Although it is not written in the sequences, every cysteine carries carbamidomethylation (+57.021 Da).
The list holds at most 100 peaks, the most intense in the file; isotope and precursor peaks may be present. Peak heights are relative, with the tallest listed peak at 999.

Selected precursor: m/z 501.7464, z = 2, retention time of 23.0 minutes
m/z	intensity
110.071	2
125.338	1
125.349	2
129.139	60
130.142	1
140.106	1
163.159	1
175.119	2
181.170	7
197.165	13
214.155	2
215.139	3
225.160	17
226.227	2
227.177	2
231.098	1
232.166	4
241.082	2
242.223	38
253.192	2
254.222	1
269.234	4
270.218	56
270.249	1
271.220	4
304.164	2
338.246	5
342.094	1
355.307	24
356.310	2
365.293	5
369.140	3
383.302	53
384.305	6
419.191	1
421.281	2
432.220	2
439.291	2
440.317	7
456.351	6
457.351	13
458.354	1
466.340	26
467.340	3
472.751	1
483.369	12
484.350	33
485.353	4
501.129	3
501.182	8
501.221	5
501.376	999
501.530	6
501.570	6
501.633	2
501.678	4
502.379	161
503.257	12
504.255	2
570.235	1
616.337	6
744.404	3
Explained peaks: 175.12 [y1]; 304.16 [y2]; 432.22 [y3]; 616.34 [y5]; 744.40 [y6]; 241.08 [b2-H2O]; 369.14 [b3-H2O]; 231.10 [a2]
Assignment: EEQIAQER
Confidence: fair, 75%
Neutral mass: 1001.478 Da

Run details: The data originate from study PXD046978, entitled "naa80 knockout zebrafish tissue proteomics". Sample organism: Danio rerio. Conditions of this sample: material: gut; genotype: wild type. Protease for the digest: trypsin. MS/MS on Orbitrap Exploris 480, fragmentation by HCD.